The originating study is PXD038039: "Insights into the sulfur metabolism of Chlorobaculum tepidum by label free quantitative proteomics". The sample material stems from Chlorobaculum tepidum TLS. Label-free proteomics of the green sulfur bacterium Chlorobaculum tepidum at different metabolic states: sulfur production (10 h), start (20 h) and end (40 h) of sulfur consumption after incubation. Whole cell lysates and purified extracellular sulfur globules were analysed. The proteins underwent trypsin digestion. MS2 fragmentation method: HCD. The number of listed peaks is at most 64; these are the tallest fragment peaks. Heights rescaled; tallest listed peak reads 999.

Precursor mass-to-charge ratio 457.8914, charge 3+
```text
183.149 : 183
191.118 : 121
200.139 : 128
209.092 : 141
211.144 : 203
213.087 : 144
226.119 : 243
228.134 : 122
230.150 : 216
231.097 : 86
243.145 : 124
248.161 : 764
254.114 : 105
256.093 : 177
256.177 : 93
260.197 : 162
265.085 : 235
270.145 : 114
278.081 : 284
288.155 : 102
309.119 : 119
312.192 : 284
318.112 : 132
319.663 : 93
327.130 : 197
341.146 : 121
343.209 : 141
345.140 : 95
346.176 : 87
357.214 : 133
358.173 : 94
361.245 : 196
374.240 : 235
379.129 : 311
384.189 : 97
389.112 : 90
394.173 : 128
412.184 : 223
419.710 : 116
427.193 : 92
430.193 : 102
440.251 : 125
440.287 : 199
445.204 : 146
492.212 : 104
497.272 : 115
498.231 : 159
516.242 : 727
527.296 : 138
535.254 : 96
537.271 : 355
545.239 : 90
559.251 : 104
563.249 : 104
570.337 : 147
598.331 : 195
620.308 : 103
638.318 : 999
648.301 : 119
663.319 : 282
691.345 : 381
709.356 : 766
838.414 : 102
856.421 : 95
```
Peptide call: NKDSAFATM[Dioxidation]NLK [90%]
Calculated monoisotopic mass: 1370.6500 Da
Bonds covered: 9 of 11
Protein match: Uncharacterized protein (CT1940, Q8KB51)
Peak labels: 200.139 internal NL-CO | 226.119 b2-NH3 | 228.134 internal NL | 243.145 b2 | 260.197 y2 | 265.085 internal TM[Dioxidation] | 278.081 internal M[Dioxidation]N | 319.663 y5²⁺ | 341.146 b3-NH3 | 346.176 y6-H2O²⁺ | 357.214 y3-NH3 | 358.173 b3 | 374.240 y3 | 379.129 internal TM[Dioxidation]N | 419.710 y7-H2O²⁺ | 427.193 b4-H2O | 445.204 b4 | 492.212 internal TM[Dioxidation]NL | 498.231 b5-H2O | 516.242 b5 | 537.271 y4 | 620.308 y5-H2O | 638.318 y5 | 691.345 y6-H2O | 709.356 y6 | 838.414 y7-H2O | 856.421 y7